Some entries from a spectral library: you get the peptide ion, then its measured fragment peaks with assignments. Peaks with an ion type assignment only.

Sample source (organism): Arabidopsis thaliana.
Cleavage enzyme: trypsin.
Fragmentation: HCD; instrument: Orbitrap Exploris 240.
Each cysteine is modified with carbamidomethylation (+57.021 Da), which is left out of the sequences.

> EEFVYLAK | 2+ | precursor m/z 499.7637
> m=120.081 i=100 "imm. F"
> m=129.103 i=6 "y1-H2O"
> m=130.087 i=6 "y1-NH3"
> m=136.076 i=7 "imm. Y"
> m=147.113 i=10 "y1"
> m=218.151 i=9 "y2"
> m=231.097 i=5 "a2"
> m=241.083 i=3 "b2-H2O"
> m=259.093 i=2 "b2"
> m=331.236 i=4 "y3"
> m=388.148 i=2 "b3-H2O"
> m=410.208 i=2 "int. FVY"
> m=494.298 i=13 "y4"
> m=593.368 i=5 "y5"
> m=740.438 i=4 "y6"
Estimated confidence: 0.99

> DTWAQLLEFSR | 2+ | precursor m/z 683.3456
> m=120.081 i=100 "imm. F"
> m=159.092 i=35 "imm. W"
> m=175.119 i=9 "y1"
> m=189.088 i=5 "a2"
> m=385.152 i=6 "b3-H2O"
> m=403.160 i=3 "b3"
> m=409.224 i=4 "y3"
> m=538.264 i=4 "y4"
> m=651.341 i=10 "y5"
> m=764.428 i=12 "y6"
> m=892.493 i=16 "y7"
> m=963.527 i=13 "y8"
Estimated confidence: 0.99

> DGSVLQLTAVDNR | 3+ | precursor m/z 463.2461
> m=143.118 i=20 "int. AV-CO"
> m=145.062 i=21 "a2"
> m=145.097 i=21 "int. TA-CO"
> m=159.113 i=11 "int. SV-CO"
> m=171.114 i=9 "int. AV"
> m=173.056 i=28 "b2"
> m=173.093 i=11 "int. TA"
> m=175.120 i=28 "y1"
> m=187.108 i=11 "int. SV"
> m=197.129 i=13 "int. LT-H2O"
> m=215.140 i=7 "int. LT"
> m=232.095 i=12 "a3"
> m=242.079 i=25 "b3-H2O"
> m=242.151 i=29 "int. LQ"
> m=260.090 i=31 "b3"
> m=272.136 i=10 "y2-NH3"
> m=289.163 i=100 "y2"
> m=341.147 i=30 "b4-H2O"
> m=359.157 i=21 "b4"
> m=404.189 i=33 "y3"
> m=472.239 i=25 "b5"
> m=503.257 i=45 "y4"
> m=574.297 i=83 "y5"
> m=582.293 i=9 "b6-H2O"
> m=600.308 i=10 "b6"
> m=675.344 i=67 "y6"
> m=770.419 i=16 "y7-H2O"
> m=788.426 i=31 "y7"
Estimated confidence: 0.99